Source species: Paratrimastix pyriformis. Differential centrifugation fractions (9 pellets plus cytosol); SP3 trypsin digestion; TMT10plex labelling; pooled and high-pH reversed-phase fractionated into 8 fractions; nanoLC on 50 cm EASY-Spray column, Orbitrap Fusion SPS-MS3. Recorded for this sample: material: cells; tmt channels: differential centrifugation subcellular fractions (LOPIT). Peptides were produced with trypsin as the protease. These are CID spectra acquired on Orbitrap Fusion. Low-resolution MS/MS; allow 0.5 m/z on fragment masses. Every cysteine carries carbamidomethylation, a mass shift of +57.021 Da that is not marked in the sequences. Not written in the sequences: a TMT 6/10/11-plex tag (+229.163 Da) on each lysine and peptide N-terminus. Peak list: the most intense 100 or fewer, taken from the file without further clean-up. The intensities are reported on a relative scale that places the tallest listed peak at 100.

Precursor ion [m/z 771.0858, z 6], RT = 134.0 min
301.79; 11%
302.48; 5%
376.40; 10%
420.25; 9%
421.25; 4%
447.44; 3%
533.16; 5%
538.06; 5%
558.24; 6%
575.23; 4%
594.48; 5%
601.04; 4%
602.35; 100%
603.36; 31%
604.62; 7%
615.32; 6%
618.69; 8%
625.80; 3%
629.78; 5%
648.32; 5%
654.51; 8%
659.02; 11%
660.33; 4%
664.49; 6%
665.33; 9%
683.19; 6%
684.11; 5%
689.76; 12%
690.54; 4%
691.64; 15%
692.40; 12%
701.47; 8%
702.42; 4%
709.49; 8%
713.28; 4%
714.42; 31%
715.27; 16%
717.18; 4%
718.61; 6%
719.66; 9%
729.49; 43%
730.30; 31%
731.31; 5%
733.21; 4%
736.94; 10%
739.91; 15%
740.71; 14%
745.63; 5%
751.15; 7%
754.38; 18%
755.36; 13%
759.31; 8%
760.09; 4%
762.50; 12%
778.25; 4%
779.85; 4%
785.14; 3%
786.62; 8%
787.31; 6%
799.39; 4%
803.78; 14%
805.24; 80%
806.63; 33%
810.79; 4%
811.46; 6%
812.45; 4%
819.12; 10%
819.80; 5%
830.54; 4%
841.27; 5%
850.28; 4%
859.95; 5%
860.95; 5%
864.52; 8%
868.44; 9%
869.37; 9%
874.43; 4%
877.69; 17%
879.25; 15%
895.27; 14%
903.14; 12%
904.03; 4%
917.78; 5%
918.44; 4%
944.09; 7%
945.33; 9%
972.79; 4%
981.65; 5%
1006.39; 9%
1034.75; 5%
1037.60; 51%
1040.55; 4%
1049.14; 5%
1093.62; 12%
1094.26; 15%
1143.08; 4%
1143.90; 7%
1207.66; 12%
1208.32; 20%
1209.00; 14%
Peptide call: SDKPVEDVVIADCGELVEPPPQPAAAPVNPVAAEVPEK - 90%
Modified residues: only the fixed ones; Elemental formula: C197[13C]12H337N46[15N]3O65S; Monoisotopic mass: 4620.4605 Da; Error: +2.3 ppm; Protein match: Peptidyl-prolyl cis-trans isomerase (PAPYR_2271, A0ABQ8US09); Location: 194-231; Measured neutral mass: 4620.471 Da
Fragment annotation: y1 at 376.40, y3 at 602.35, y3++ at 301.79, y4 at 701.47, y5 at 830.54, y11++ at 691.64, y12++ at 739.91, y16++ at 895.27, b9++ at 714.42, b11++ at 806.63, b16++ at 1093.62, b18++ at 1207.66, b4-H2O at 868.44, y3 isotope at 603.36, y4 isotope at 702.42